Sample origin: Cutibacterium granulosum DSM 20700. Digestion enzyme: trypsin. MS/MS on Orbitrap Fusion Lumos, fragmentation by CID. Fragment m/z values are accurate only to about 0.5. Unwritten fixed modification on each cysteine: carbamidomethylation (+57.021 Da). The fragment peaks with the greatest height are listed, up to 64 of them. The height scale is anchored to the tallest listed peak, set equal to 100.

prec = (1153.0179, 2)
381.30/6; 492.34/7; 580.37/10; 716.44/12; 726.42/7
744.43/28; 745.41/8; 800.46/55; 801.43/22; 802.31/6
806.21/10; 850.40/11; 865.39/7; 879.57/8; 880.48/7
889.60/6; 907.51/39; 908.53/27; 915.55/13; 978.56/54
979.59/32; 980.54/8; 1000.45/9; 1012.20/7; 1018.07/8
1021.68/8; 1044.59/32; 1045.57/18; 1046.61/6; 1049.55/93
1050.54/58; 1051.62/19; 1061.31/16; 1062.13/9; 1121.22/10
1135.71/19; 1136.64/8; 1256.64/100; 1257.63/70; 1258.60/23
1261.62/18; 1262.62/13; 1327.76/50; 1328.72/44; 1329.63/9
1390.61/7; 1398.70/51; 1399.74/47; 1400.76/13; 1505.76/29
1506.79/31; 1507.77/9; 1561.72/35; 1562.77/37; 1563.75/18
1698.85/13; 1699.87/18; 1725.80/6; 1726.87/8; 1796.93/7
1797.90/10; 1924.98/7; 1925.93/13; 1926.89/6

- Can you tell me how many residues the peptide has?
  21 residues in total.

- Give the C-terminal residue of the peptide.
  Lysine (K)

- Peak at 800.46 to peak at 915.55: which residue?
  The match is aspartate (D): gap 115.09, residue mass 115.03.

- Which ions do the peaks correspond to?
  {"y3": 381.30, "y5": 580.37, "y7": 800.46, "y8": 915.55, "y9": 1044.59, "y11": 1256.64, "y12": 1327.76, "y13": 1398.70, "y14": 1561.72, "y15": 1698.85, "y19++": 1061.31, "b7": 744.43, "b8": 907.51, "b9": 978.56, "b10": 1049.55, "b12": 1261.62, "b13": 1390.61, "b14": 1505.76, "b15": 1562.77, "b16": 1725.80, "b17": 1796.93, "b18": 1924.98, "y4-NH3": 492.34, "b8-H2O": 889.60, "a7": 716.44, "a8": 879.57, "b7 13C": 745.41, "y7 13C": 801.43, "b8 13C": 908.53, "b9 13C": 979.59, "y9 13C": 1045.57, "b10 13C": 1050.54, "y11 13C": 1257.63, "b12 13C": 1262.62, "y12 13C": 1328.72, "y13 13C": 1399.74, "b14 13C": 1506.79, "b15 13C": 1563.75, "b17 13C": 1797.90}

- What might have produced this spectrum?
  * AISMGFHYAAPDEDGYAQYAK 99%

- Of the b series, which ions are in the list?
  b7, b8, b9, b10, b12, b13, b14, b15, b16, b17 and b18.